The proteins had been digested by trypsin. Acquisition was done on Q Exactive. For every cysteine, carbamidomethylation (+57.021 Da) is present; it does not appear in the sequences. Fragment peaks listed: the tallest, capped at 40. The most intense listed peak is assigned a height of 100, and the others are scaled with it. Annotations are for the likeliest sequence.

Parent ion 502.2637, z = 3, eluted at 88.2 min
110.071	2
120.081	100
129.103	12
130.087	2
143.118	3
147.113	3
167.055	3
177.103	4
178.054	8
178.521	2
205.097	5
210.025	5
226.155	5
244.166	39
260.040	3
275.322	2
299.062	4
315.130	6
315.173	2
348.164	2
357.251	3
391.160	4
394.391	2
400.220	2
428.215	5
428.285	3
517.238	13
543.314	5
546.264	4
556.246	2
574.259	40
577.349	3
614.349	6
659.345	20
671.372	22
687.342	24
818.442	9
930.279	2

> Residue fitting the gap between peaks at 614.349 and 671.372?
The gap equals 57.023 and corresponds to glycine (G), which has a residue mass of 57.021.

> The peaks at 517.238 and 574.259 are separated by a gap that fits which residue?
The separation is 57.021, consistent with glycine (G) at residue mass 57.021.

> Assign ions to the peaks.
147.113 y1, 244.166 y2, 357.251 y3, 428.285 y4, 543.314 y5, 614.349 y6, 671.372 y7, 818.442 y8, 517.238 b5, 574.259 b6, 687.342 b7, 129.103 y1-H2O, 130.087 y1-NH3, 226.155 y2-H2O, 556.246 b6-H2O, 546.264 a6, 659.345 a7, 177.103 int FG-CO, 205.097 int FG, 315.130 int GADA, 391.160 int FGAD, 120.081 F immonium

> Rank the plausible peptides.
#1 RASSN[Deamidated]GIFGADALPK	fairly confident, 95%

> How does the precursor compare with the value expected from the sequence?
The mass error is +0.7 ppm, as the calculated m/z is 502.2633.

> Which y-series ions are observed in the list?
y1, y2, y3, y4, y5, y6, y7 and y8.

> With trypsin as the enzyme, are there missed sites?
The count is 1, after R1.

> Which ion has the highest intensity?
The peak at m/z 120.081 is assigned to F immonium, which represents the immonium ion of phenylalanine.